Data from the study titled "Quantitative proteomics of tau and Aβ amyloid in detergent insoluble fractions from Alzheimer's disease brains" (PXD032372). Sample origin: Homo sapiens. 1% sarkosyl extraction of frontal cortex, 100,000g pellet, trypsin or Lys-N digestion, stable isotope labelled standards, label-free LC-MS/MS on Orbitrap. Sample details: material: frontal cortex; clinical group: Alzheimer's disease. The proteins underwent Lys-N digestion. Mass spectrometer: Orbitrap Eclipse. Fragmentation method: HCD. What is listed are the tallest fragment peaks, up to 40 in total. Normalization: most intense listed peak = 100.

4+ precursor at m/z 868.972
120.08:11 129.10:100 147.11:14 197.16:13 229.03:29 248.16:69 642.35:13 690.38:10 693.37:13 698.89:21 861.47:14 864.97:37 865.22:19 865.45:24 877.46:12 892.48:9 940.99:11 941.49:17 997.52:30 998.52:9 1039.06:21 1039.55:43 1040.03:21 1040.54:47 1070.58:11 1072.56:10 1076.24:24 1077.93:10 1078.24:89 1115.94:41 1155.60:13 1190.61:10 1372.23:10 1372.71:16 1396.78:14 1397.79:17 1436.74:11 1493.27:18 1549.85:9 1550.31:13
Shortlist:
- KLLEGEENRITIPVQTFSNLQIRETSLDTK | 60%
Explained peaks: y1 at 147.11, y2 at 248.16, y16++ at 940.99, y18++ at 1039.06, b11++ at 642.35, b12 at 1396.78, b12++ at 698.89, y1-H2O at 129.10, b12-NH3++ at 690.38, immonium F at 120.08, y16++ iso1 at 941.49, b12 iso1 at 1397.79